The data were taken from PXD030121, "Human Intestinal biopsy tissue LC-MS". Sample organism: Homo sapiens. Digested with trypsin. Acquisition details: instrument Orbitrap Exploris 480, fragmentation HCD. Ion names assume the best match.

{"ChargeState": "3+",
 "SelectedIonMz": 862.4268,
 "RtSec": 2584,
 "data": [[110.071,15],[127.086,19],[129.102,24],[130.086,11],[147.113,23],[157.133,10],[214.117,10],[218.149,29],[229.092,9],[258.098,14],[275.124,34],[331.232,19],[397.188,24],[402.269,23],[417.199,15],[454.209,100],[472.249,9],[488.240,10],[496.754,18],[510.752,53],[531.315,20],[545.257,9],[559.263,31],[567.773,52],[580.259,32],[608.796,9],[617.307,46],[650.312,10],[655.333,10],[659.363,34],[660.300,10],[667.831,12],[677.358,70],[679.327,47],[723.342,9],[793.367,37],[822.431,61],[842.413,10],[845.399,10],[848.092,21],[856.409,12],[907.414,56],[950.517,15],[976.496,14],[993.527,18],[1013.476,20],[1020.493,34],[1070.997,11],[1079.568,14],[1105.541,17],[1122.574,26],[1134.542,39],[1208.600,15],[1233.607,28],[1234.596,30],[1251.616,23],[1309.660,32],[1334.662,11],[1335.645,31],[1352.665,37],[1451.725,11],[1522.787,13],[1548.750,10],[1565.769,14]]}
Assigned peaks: 147.11 = y1 +K, 218.15 = y2 +A, 331.23 = y3 +L, 402.27 = y4 +A, 531.32 = y5 +E, 659.36 = y6 +Q, 822.43 = y7 +Y, 993.53 = y8 +K[+43.0058], 1122.57 = y9 +E, 1251.62 = y10 +E, 1352.67 = y11 +T, 1451.73 = y12 +V, 1565.77 = y13 +N, 275.12 = b2 +HH, 417.20 = b4 +AA, 580.26 = b5 +Y, 679.33 = b6 +V, 793.37 = b7 +N, 397.19 = b7^2+, 907.41 = b8 +N, 454.21 = b8^2+, 1020.49 = b9 +L, 510.75 = b9^2+, 1134.54 = b10 +N, 567.77 = b10^2+, 1233.61 = b11 +V, 617.31 = b11^2+, 1334.66 = b12 +T, 667.83 = b12^2+, 129.10 = y1-H2O, 130.09 = y1-NH3, 976.50 = y8-NH3, 1105.54 = y9-NH3, 1234.60 = y10-NH3, 1335.65 = y11-NH3, 1548.75 = y13-NH3, 559.26 = b10-NH3^2+, 608.80 = b11-NH3^2+, 723.34 = b13-H2O^2+, 214.12 = internal VN, 229.09 = internal NN, 110.07 = Imm-H
Top candidate: HHAAYVNNLNVTEEK[+43.0058]YQEALAK 90%
Monoisotopic mass: 2584.2670 Da; Precursor mass error: -3.3 ppm; Cleavages seen: 19 of 21; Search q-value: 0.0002; Source protein: Superoxide dismutase [Mn], mitochondrial (SOD2, P04179); Position in protein: 54-75; Species: Homo sapiens; Measured neutral mass: 2584.259 Da; Order not fixed by the main ion series: none